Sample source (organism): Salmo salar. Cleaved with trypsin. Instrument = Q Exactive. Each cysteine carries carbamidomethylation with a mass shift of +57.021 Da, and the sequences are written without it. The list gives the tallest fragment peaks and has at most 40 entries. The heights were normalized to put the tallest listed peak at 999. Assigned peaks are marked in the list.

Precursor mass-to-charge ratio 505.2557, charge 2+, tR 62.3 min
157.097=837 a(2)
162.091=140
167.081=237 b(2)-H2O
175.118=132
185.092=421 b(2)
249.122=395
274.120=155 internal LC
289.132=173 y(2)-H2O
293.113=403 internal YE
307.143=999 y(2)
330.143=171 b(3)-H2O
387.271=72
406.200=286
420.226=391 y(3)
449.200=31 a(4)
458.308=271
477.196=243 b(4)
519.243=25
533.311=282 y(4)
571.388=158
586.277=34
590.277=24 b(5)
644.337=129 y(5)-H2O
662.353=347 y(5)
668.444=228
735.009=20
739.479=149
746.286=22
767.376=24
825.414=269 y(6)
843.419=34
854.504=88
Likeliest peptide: (+26)-ASYELLCK
Certainty: 0.90
Mods: an acetaldehyde adduct on the N-terminus; Monoisotopic mass: 1008.4950 Da; Precursor mass error: +1.8 ppm; Intensity explained: 71%; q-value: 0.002